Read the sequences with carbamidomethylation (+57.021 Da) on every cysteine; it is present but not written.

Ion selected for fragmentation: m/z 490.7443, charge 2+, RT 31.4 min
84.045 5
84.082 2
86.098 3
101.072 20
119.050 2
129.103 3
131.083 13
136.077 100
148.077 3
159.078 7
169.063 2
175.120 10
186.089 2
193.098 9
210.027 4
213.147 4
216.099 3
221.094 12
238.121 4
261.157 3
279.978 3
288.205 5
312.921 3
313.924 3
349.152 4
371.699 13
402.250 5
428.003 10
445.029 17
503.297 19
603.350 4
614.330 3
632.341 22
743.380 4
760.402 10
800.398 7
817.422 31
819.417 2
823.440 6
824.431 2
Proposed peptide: YGQETNIR
Assignment confidence: very strong, 99%
Modifications: none
Formula: C41H65N13O15
Intensity explained: 73%
Stretches of unproven order: none
Fragment matches:
  84.045 E-18 immonium
  86.098 L/I immonium
  101.072 Q immonium
  136.077 Y immonium
  175.120 y1
  186.089 GQ internal
  193.098 a2
  221.094 b2
  288.205 y2
  349.152 b3
  371.699 y6-18(2+)
  402.250 y3
  503.297 y4
  614.330 y5-18
  632.341 y5
  743.380 y6-17
  760.402 y6
  800.398 y7-17
  817.422 y7
Probable co-eluting peptide: SAGYTLQGGK (2+, m/z 491.26): b2 159.078, b3 216.099, y3 261.157, y6 603.350, y8 823.440

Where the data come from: Proteolysis: trypsin. Recorded on Q Exactive.